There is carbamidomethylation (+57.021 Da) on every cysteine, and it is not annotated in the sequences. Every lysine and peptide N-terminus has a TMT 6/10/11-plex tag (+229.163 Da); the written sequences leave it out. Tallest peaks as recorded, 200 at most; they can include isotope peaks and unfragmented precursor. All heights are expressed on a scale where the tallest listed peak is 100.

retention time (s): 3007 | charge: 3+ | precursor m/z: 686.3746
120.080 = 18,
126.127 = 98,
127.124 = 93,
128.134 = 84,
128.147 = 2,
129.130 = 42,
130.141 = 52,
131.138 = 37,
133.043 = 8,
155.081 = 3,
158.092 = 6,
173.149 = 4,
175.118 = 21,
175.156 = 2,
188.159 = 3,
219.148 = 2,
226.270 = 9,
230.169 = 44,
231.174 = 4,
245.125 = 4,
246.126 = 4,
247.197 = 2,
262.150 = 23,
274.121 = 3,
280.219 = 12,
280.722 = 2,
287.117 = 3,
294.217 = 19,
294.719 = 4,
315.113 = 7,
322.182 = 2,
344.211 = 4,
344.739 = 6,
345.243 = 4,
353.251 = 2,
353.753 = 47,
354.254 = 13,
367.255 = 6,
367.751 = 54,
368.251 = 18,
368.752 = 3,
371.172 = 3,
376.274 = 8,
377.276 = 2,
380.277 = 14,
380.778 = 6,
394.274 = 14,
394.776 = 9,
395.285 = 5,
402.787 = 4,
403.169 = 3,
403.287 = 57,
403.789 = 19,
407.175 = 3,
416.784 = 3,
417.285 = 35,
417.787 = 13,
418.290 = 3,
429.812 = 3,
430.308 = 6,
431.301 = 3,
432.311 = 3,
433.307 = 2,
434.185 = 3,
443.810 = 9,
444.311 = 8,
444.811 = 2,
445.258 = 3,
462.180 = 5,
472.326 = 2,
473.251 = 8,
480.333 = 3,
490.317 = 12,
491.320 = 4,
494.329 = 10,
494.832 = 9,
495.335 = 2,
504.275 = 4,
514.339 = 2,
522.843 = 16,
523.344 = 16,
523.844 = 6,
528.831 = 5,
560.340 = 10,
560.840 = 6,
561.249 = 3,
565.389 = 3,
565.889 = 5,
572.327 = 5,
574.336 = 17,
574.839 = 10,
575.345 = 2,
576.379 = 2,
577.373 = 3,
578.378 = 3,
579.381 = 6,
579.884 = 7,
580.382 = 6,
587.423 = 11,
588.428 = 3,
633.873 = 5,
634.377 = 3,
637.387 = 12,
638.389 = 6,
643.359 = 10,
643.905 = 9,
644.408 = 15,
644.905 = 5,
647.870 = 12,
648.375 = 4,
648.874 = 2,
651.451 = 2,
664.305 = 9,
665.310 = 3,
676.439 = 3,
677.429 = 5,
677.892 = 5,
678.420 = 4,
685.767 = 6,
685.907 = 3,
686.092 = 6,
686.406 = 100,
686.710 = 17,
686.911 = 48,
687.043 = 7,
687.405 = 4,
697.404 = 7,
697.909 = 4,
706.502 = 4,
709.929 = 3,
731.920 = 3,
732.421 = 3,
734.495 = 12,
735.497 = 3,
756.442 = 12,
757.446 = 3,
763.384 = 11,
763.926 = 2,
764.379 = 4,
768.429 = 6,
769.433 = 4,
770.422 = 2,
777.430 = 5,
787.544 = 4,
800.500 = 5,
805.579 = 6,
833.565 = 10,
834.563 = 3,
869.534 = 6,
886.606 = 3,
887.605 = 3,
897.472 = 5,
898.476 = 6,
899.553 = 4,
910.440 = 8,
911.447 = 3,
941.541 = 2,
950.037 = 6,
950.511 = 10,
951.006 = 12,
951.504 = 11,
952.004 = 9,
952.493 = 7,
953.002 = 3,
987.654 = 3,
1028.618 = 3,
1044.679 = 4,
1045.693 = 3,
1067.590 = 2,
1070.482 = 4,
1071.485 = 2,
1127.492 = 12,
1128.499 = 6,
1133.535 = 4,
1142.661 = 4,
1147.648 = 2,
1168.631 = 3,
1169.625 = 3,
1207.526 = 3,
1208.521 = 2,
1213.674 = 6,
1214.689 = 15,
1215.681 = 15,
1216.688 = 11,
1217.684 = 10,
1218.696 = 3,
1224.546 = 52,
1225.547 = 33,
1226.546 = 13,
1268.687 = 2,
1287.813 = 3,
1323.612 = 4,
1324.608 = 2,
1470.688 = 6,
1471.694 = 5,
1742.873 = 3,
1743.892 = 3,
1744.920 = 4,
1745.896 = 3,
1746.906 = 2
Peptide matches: {"KFVPGCFVCLESR": 0.99}
Modified residues: only the fixed ones; Molecular formula: C87[13C]8H151N21[15N]2O23S2; Explained intensity: 50%; Cleavages seen: 11 of 12; Protein: CUB domain-containing protein 1 (CDCP1, Q9H5V8); Location: 369-381; Taxon: Homo sapiens; Precursor neutral mass: 2056.102 Da
Fragment matches:
  120.080 immonium F
  126.127 tag reporter
  127.124 tag reporter
  128.134 tag reporter
  129.130 tag reporter
  130.141 tag reporter
  131.138 tag reporter
  133.043 immonium C(cam)
  155.081 PG internal
  158.092 y1-NH3+
  175.118 y1+
  230.169 cleaved tag
  231.174 cleaved tag iso1
  245.125 y2-NH3+
  246.126 CL-CO internal
  262.150 y2+
  274.121 CL internal
  294.217 b1++
  294.719 b1++ iso1
  315.113 PGC internal
  367.751 b2++
  368.251 b2++ iso1
  368.752 b2++ iso2
  407.175 CFV internal
  417.285 b3++
  417.787 b3++ iso1
  418.290 b3++ iso2
  462.180 PGCF internal
  504.275 y4+
  561.249 PGCFV internal
  574.336 b6++
  574.839 b6++ iso1
  575.345 b6++ iso2
  587.423 b1+
  588.428 b1+ iso1
  647.870 b7++
  648.375 b7++ iso1
  648.874 b7++ iso2
  664.305 y5+
  665.310 y5+ iso1
  697.404 b8++
  697.909 b8++ iso1
  706.502 a2+
  734.495 b2+
  735.497 b2+ iso1
  833.565 b3+
  834.563 b3+ iso1
  898.476 b11++
  910.440 y7+
  911.447 y7+ iso1
  1070.482 y8+
  1071.485 y8+ iso1
  1127.492 y9+
  1128.499 y9+ iso1
  1207.526 y10-NH3+
  1208.521 y10-NH3+ iso1
  1224.546 y10+
  1225.547 y10+ iso1
  1226.546 y10+ iso2
  1323.612 y11+
  1324.608 y11+ iso1
  1470.688 y12+
  1471.694 y12+ iso1

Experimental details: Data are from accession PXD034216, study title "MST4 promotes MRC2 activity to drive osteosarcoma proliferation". Organism: Homo sapiens. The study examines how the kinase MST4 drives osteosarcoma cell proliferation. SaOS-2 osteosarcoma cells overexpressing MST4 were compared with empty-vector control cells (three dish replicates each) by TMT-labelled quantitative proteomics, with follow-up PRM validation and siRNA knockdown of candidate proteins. Recorded for this sample: strain: SaOS-2; material: osteosarcoma cells; tmt mix: MST4 overexpression and empty vector control, three replicates each. Protease: trypsin. MS/MS on Orbitrap Fusion, fragmentation by HCD.